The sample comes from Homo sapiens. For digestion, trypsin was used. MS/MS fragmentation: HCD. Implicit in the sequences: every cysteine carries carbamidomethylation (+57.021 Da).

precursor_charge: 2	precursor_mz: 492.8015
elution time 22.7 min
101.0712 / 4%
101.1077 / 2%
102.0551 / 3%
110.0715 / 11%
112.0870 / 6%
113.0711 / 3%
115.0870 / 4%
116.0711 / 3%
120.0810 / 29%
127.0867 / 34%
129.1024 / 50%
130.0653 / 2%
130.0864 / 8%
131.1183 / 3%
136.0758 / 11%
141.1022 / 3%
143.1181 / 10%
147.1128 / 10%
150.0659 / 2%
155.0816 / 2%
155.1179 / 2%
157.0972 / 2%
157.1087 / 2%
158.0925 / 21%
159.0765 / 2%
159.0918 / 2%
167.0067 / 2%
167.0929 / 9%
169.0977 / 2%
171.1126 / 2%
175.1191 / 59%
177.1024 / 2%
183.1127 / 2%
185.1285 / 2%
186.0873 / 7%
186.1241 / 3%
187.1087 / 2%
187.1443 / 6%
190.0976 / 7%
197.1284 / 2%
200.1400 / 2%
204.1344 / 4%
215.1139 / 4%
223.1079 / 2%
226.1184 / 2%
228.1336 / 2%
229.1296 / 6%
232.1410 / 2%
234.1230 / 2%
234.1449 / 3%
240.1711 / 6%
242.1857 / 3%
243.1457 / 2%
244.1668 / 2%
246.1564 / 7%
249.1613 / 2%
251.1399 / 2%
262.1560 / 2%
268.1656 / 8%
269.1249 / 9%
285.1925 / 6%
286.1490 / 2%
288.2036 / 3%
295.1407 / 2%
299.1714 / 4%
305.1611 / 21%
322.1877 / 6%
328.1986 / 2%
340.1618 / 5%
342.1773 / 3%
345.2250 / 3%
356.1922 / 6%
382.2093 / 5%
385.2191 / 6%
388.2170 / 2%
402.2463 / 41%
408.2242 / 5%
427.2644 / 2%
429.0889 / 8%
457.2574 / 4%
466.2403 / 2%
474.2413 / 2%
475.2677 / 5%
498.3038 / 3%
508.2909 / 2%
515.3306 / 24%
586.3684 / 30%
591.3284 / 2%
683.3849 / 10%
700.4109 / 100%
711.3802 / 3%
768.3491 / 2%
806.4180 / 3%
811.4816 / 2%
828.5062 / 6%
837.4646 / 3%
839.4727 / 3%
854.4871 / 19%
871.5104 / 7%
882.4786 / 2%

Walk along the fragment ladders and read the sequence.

Taking the precursor at m/z 492.8015 with its charge of 2+, we get a neutral mass of 983.588 Da.

y ladder as read from the C-terminus, with water plus a proton (19.018) as the base:
y1 175.1191: +156.1013 = R
y2 246.1564: +71.0373 = A
y3 345.2250: +99.0686 = V
y4 402.2463: +57.0213 = G
y5 515.3306: +113.0843 = L/I
y6 586.3684: +71.0378 = A
y7 700.4109: +114.0425 = N
y8 828.5062: +128.0953 = K
Remaining mass between the last y ion and MH+: 156.09 = a gap that fits R, or G + V (order open)

b ladder, read from the N-terminal end, beginning with a proton (1.007):
b ion 157.0972: +156.0899 = a gap that fits R, or G + V (order open)
b ion 285.1925: +128.0953 = K

Combined: <156.0899>KNALGVAR. These steps give only the mass of each gap. Each L may be isoleucine.

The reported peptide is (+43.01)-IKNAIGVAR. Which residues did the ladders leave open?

Gap 156.0899 -> (+43.01)-I (156.090)
The peptide's calculated mass is 983.588 Da.

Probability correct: 99%
Peak assignments: Imm-K (101.1077); Imm-R-17 (112.0870); a1 (129.1024); IG-28 internal (143.1181); b1 (157.0972); y1-18 (157.1087); y1-17 (158.0925); IG internal (171.1126); y1 (175.1191); AI internal (185.1285); NA internal (186.0873); GVA internal (228.1336); y2-17 (229.1296); KN internal (243.1457); y2 (246.1564); b2-17 (268.1656); b2 (285.1925); NAI internal (299.1714); y3-17 (328.1986); y3 (345.2250); NAIG internal (356.1922); b3-17 (382.2093); y4-17 (385.2191); y4 (402.2463); KNAI internal (427.2644); y5-17 (498.3038); y5 (515.3306); y6 (586.3684); y7-17 (683.3849); y7 (700.4109); y8-17 (811.4816); y8 (828.5062)